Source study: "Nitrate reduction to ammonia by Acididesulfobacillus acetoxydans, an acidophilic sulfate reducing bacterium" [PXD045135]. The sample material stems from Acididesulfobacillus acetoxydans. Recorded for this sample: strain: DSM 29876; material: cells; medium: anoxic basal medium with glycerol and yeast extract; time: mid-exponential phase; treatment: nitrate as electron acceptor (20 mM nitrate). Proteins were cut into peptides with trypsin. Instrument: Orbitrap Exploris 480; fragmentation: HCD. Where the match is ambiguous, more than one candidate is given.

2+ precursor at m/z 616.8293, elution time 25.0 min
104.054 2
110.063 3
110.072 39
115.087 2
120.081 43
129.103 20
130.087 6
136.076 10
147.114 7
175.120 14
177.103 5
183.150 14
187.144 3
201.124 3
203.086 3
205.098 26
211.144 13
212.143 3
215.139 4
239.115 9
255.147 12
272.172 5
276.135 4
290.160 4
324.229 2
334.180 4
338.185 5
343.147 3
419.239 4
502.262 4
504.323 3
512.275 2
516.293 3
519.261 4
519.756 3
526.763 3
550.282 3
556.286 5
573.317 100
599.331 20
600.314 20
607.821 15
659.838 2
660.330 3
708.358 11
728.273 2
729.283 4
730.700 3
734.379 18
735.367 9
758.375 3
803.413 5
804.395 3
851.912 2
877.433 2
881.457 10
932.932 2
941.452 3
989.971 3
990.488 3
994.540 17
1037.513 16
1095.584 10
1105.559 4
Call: HTLFPLGEYR 99%
Chemical formula: C58H85N15O15
Theoretical neutral mass: 1231.6350 Da
Matched intensity: 32%
Bond coverage: 6 of 9
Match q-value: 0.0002
Precursor neutral mass: 1231.644 Da
Fragment matches: immonium H (110.072) | immonium F (120.081) | immonium Y (136.076) | y1+ (175.120) | b2+ (239.115) | y2+ (338.185) | precursor-H2O++ (607.821) | y6+ (734.379) | y7+ (881.457) | y8+ (994.540) | y9+ (1095.584)